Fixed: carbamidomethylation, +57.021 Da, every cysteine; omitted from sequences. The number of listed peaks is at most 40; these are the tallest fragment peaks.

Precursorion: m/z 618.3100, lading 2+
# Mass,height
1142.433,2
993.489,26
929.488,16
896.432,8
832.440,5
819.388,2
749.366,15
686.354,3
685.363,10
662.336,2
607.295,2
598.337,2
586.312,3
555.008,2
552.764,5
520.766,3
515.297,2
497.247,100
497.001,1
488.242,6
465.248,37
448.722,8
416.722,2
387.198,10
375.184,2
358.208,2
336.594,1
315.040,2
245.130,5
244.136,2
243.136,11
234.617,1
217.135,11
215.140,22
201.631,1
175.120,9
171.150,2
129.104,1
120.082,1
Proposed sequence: LEPFSM(ox)KPDR
Conf.: 0.99
Modified residues: oxidation on M6 | Formula: C54H86N14O17S | Calculated mass: 1234.6016 Da | Mass error: +3.1 ppm | From protein: BLOC-1-related complex subunit 5 (BORCS5, Q969J3) | Position in protein: 183-192 | Stretches of unproven order: L1-E2, P8-D9
Assignments:
175.120	y1
387.198	y3
515.297	y4
662.336	y5
749.366	y6
375.184	y6(2+)
896.432	y7
448.722	y7(2+)
993.489	y8
497.247	y8(2+)
243.136	b2
598.337	y5-CH4SO
685.363	y6-CH4SO
832.440	y7-CH4SO
416.722	y7-CH4SO(2+)
929.488	y8-CH4SO
465.248	y8-CH4SO(2+)
488.242	y8-H2O(2+)
552.764	y9-H2O(2+)
215.140	a2
586.312	precursor-CH4SO(2+)
217.135	int. PF-CO
245.130	int. PF
607.295	int. PFSM(ox)K
120.082	imm. F

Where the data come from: The sample was prepared from Homo sapiens. For digestion, trypsin was used. The data were collected using HCD fragmentation.